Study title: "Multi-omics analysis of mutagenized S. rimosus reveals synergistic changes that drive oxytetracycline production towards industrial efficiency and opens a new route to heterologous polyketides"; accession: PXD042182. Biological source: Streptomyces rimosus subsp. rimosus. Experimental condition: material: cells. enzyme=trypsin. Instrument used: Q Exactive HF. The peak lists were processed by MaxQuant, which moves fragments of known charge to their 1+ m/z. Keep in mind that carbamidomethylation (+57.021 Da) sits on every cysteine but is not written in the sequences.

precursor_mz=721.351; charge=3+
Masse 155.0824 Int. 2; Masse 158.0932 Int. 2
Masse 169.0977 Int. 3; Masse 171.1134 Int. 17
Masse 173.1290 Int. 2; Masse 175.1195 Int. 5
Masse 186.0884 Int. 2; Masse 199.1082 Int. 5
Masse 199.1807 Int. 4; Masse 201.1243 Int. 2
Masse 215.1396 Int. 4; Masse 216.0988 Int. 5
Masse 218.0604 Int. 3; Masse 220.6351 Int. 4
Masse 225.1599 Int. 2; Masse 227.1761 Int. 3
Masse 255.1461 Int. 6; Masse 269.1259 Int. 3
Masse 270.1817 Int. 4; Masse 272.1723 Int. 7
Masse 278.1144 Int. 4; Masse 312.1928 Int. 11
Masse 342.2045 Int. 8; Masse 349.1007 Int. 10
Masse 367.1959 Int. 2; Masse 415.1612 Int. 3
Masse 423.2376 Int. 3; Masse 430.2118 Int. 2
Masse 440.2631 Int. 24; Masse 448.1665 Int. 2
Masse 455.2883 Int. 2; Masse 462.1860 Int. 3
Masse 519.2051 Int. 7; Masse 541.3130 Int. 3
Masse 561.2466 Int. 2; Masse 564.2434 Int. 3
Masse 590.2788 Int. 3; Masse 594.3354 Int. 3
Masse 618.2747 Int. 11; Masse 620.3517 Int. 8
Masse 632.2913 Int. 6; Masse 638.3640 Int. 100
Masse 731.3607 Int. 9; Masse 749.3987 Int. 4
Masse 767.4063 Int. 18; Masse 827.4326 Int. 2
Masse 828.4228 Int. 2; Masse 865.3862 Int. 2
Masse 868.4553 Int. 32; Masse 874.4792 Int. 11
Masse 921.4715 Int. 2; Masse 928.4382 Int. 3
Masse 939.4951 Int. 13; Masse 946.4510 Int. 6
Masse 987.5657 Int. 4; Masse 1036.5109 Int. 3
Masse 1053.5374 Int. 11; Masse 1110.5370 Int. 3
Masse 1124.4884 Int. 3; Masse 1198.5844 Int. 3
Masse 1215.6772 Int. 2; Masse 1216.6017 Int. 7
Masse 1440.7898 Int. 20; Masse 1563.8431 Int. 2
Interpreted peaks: 158.09 = y1-NH3, 169.10 = int PA, 171.11 = b2, 173.13 = int IS-CO, 175.12 = y1, 186.09 = int NA, 199.11 = int PT, 201.12 = int IS, 216.10 = int SQ, 218.06 = int CG, 220.64 = y4++, 255.15 = y2-NH3, 270.18 = b3, 272.17 = y2, 278.11 = int YN, 349.10 = int CGM, 367.20 = int PTPA, 423.24 = y4-NH3, 430.21 = b4, 440.26 = y4, 448.17 = int VCGM, 462.19 = int CGMI, 541.31 = y5, 590.28 = a6, 618.27 = b6, 620.35 = y6-H2O, 638.36 = y6, 731.36 = b7, 749.40 = y7-H2O, 767.41 = y7, 868.46 = y8, 928.44 = b9-H2O, 939.50 = y9, 946.45 = b9, 1036.51 = y10-NH3, 1053.54 = y10, 1198.58 = y11-H2O, 1216.60 = y11
Top candidate: VAVCGMISQYNATEPTPAPR (0.99)
Calculated monoisotopic mass: 2161.0296 Da
Share of listed intensity explained: 75%
Protein: NADP-dependent oxidoreductase YfmJ (yfmJ3, A0ABY3Z913)
Species: Streptomyces rimosus
Measured neutral mass: 2161.031 Da
Stretches of unproven order: V1-A2, G5-M6, S8-Q9, P17-A18